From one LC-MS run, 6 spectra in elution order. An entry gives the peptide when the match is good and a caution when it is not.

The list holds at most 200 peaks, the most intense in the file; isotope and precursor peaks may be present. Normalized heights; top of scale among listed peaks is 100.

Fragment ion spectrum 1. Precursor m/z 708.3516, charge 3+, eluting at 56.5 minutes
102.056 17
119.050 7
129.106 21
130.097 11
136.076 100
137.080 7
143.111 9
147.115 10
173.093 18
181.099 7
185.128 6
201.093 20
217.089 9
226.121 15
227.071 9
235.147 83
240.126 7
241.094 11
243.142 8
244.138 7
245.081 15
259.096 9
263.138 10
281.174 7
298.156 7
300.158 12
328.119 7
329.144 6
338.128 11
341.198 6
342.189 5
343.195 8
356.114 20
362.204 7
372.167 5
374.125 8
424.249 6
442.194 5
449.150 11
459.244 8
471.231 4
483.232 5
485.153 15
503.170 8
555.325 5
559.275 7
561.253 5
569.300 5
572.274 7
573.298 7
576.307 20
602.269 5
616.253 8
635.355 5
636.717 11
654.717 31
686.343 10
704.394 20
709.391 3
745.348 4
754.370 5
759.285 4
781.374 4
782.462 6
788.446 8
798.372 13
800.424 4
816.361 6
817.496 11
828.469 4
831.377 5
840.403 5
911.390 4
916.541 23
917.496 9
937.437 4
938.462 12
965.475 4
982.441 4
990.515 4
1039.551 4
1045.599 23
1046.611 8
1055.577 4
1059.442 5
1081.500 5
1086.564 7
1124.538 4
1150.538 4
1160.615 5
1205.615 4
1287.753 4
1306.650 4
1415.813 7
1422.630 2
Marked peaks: [(147.115, "y1"), (362.204, "y3"), (576.307, "y5"), (704.394, "y6"), (817.496, "y7"), (916.541, "y8"), (1045.599, "y9"), (263.138, "b2"), (938.462, "b16(2+)"), (173.093, "y3-NH3(2+)"), (559.275, "y5-NH3"), (635.355, "y11-H2O(2+)"), (235.147, "a2"), (300.158, "internal VAE"), (356.114, "internal EED-H2O"), (374.125, "internal EED"), (102.056, "immonium E"), (136.076, "immonium Y"), (137.080, "immonium Y+i"), (1046.611, "y9+i")]
Top candidate: YVAEEDEEIEVLKVDNTK [0.90]
Chemical formula: C92H147N21O36; Theoretical neutral mass: 2122.0318 Da; Precursor error: +0.6 ppm; Backbone bonds with an ion: 9 of 17; Measured neutral mass: 2122.033 Da

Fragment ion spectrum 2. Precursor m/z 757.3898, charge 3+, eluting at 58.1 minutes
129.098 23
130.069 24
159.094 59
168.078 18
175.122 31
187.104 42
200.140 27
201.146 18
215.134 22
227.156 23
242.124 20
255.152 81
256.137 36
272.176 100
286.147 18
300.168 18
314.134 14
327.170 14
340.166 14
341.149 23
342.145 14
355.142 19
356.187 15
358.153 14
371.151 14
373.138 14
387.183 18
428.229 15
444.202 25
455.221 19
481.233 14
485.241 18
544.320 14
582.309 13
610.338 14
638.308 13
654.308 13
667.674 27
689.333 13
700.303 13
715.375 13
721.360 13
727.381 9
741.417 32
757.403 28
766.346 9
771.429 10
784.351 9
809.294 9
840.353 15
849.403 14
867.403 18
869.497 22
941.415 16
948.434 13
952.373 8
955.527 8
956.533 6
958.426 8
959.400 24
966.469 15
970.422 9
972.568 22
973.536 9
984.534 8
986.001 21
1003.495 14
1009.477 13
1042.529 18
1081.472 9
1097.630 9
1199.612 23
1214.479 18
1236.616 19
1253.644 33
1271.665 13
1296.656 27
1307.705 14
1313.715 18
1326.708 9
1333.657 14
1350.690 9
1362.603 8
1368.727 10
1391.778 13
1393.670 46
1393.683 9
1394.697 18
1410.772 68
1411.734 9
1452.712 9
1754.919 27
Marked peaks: [(175.122, "y1"), (973.536, "y8"), (1313.715, "y12"), (1410.772, "y13"), (1754.919, "y17"), (986.001, "y19(2+)"), (1042.529, "y20(2+)"), (300.168, "b2"), (428.229, "y3-NH3"), (869.497, "y7-NH3"), (955.527, "y8-H2O"), (1199.612, "y11-NH3"), (1296.656, "y12-NH3"), (272.176, "a2"), (341.149, "internal PGGE"), (159.094, "immonium W"), (956.533, "y8-H2O+i")]
Top candidate: WLTDSSVAPPGGESLQTVNRR [0.90]
Chemical formula: C97H156N30O33; Theoretical neutral mass: 2269.1451 Da; Precursor error: +1.1 ppm; Backbone bonds with an ion: 7 of 20; Measured neutral mass: 2269.148 Da

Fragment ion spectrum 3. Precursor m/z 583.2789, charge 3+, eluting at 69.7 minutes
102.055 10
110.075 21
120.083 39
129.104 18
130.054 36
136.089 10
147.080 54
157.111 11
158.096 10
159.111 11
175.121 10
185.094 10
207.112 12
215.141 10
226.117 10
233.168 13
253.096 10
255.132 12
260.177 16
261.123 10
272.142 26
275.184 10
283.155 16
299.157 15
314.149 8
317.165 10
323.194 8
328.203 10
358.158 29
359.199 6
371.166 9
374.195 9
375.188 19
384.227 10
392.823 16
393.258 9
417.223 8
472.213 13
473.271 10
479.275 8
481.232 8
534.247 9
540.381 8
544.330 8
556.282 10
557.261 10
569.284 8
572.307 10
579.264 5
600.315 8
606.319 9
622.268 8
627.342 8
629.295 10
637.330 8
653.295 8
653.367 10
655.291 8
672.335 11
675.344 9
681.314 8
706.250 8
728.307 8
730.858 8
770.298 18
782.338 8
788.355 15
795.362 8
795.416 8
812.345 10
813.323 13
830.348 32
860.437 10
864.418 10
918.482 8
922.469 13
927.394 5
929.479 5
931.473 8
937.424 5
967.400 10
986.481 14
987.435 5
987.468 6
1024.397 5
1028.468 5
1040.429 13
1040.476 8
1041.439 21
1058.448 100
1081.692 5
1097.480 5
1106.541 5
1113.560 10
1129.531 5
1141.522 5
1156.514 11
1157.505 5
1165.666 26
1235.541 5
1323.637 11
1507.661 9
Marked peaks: [(918.482, "y8"), (358.158, "b6(2+)"), (830.348, "b7"), (472.213, "b8(2+)"), (1058.448, "b9"), (579.264, "b10(2+)"), (672.335, "y12-H2O(2+)"), (813.323, "b7-NH3"), (1040.429, "b9-H2O"), (1041.439, "b9-NH3"), (120.083, "immonium F")]
Top candidate: RDDRGDDLDVPSFLQ [0.90]
Chemical formula: C73H114N22O28; Theoretical neutral mass: 1746.8173 Da; Precursor error: -1.4 ppm; Backbone bonds with an ion: 5 of 14; Measured neutral mass: 1746.815 Da

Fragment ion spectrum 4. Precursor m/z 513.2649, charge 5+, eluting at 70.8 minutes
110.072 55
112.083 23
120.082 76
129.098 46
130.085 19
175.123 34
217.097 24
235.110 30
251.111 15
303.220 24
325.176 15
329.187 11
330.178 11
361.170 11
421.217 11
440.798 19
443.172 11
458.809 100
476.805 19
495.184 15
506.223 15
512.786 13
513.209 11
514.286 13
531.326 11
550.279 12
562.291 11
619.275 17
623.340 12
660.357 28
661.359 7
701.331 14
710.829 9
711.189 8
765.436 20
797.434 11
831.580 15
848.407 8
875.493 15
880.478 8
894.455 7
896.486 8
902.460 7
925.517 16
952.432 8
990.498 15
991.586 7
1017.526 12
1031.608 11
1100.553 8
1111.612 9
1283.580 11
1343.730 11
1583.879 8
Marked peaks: [(303.220, "y2"), (531.326, "y4"), (660.357, "y5"), (797.434, "y6"), (1583.879, "y13"), (361.170, "b4"), (110.072, "immonium H"), (120.082, "immonium F"), (661.359, "y5+i")]
Top candidate: SSVSLQDFDAERIGLFHEDIKR [0.60]
Measured neutral mass: 2561.288 Da

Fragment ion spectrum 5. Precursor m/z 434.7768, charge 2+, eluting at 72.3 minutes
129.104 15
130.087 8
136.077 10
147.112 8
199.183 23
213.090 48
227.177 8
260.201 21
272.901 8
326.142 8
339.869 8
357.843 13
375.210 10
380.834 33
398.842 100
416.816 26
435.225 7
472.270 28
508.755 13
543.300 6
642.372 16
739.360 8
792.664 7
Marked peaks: [(147.112, "y1"), (260.201, "y2"), (472.270, "y4"), (642.372, "y6"), (227.177, "b2"), (130.087, "y1-NH3"), (199.183, "a2")]
Top candidate: ILGLPDLK [0.99]
Chemical formula: C41H73N9O11; Theoretical neutral mass: 867.5430 Da; Precursor error: -4.5 ppm; Backbone bonds with an ion: 4 of 7; Measured neutral mass: 867.539 Da

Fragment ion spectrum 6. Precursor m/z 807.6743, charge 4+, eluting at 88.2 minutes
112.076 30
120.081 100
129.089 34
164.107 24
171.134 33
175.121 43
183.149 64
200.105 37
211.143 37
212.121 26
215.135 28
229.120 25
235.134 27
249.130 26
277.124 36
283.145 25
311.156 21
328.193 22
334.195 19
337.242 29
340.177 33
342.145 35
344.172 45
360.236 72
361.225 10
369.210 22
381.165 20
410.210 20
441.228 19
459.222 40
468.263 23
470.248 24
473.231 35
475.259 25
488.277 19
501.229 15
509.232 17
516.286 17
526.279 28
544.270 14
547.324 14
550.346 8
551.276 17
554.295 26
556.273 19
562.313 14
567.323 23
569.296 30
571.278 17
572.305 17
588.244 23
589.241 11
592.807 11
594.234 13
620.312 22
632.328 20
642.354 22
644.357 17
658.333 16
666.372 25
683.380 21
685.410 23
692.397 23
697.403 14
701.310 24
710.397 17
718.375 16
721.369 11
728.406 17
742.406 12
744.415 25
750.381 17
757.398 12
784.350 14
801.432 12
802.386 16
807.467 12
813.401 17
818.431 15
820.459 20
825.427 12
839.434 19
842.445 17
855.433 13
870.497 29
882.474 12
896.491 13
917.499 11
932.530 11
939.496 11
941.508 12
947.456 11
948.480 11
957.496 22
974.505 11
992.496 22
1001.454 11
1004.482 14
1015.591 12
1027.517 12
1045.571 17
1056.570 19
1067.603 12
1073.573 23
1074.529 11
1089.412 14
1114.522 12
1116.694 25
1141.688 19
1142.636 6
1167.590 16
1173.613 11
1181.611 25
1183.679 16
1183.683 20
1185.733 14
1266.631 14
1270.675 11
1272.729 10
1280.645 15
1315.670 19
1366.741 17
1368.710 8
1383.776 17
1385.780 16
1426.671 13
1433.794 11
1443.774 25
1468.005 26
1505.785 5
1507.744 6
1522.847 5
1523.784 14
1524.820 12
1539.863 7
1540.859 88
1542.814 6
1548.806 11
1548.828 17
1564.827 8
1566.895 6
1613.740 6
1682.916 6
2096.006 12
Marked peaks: [(175.121, "y1"), (360.236, "y3"), (475.259, "y4"), (1443.774, "y12"), (1540.859, "y13"), (820.459, "y14(2+)"), (200.105, "b2"), (642.354, "b6"), (1001.454, "b9"), (1114.522, "b10"), (957.496, "y8-NH3"), (1056.570, "y9-NH3"), (1183.679, "y10-H2O"), (1522.847, "y13-H2O"), (1505.785, "y26-H2O(2+)"), (283.145, "b3-H2O"), (1368.710, "b24-NH3(2+)"), (120.081, "immonium F")]
Top candidate: AQTLEVEDDIFEVVVPIEQVTEIRDGKR [0.90]
Chemical formula: C141H231N37O49; Theoretical neutral mass: 3226.6721 Da; Precursor error: -1.3 ppm; Backbone bonds with an ion: 10 of 27; Measured neutral mass: 3226.668 Da

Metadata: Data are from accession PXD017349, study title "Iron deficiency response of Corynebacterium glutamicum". Sampled organism(s): Corynebacterium glutamicum ATCC 13032. The study examines how the soil bacterium Corynebacterium glutamicum adjusts its proteome to iron limitation during growth in glucose minimal medium. Wild-type cells were grown with regular (36 µM) or low (1 µM) iron in biological triplicates, with technical replicates, and harvested in late exponential phase. They were analysed by shotgun nanoLC-MS/MS and SWATH-MS quantification. Sample details: strain: ATCC 13032; genotype: wild type; material: cells; medium: glucose minimal medium; time: late exponential phase; treatment: regular iron; dose: 36 µM iron. Digest: trypsin. Measured on TripleTOF 6600.